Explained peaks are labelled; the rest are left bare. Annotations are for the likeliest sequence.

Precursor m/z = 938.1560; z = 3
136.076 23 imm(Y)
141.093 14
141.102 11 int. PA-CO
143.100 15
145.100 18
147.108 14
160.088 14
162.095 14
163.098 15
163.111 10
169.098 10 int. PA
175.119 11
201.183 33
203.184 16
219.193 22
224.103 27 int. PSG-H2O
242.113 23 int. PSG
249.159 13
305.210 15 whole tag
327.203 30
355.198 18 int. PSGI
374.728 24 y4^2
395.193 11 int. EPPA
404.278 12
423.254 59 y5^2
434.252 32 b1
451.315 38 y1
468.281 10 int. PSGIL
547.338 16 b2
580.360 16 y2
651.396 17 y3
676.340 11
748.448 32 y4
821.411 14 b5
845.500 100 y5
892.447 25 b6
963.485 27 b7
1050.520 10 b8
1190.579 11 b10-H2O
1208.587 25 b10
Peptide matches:
- [iTRAQ8plex]-ELGC[Carbamidomethyl]GAASGTPSGILYEPPAEK[iTRAQ8plex] (99%)
Formula: C109[13C]14H198N30[15N]2O40S
Monoisotopic mass: 2811.4574 Da
Precursor mass error: -4.0 ppm
Protein's organism: Homo sapiens
Order not fixed by the main ion series: G3-G5, G9-T10, P11-E17

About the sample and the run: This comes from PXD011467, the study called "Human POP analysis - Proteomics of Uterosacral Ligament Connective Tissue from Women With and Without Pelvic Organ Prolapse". Sample species: Homo sapiens. Conditions of this sample: material: uterosacral ligament connective tissue. Enzymatic digestion was performed using trypsin. The mass spectrometer was Q Exactive.